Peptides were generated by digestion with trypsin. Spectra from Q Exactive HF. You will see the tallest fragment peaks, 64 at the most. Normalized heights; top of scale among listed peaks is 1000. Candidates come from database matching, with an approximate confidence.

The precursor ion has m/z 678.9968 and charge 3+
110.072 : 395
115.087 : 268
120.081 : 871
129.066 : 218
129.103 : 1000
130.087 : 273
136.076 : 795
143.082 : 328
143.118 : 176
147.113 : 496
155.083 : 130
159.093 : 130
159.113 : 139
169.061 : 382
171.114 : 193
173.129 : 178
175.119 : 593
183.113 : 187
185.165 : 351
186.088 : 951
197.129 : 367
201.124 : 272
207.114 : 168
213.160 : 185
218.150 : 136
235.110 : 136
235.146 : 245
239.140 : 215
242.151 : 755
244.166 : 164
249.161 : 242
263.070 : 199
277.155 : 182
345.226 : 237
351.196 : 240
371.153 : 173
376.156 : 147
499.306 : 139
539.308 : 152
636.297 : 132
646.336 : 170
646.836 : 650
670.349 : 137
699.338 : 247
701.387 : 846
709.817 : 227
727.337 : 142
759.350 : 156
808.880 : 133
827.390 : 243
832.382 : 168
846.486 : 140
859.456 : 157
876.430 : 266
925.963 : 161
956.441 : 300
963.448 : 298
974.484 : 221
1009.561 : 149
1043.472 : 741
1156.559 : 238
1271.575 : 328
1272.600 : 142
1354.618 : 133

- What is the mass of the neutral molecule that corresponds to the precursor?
  2033.969 Da, calculated as (m/z − 1.00728) × 3.

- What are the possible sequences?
  AAVLYVM[Oxidation]DLSEQC[Carbamidomethyl]GHGLR [high]

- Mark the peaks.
  175.119 y1; 345.226 y3; 539.308 y5; 699.338 y6; 827.390 y7; 956.441 y8; 1043.472 y9; 1156.559 y10; 1271.575 y11; 636.297 y11++; 709.817 y12++; 759.350 y13++; 143.082 b2; 242.151 b3; 1354.618 y12-CH4SO; 115.087 a2; 376.156 int M[Oxidation]DL; 110.072 Imm-H; 136.076 Imm-Y

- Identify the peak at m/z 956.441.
  The m/z 956.441 peak is y8, meaning the last 8 residues (EQCGHGLR), charge 1+.

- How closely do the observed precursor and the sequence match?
  Since the calculated m/z is 678.9960, the error works out to +1.1 ppm.

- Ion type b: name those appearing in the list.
  b2 and b3.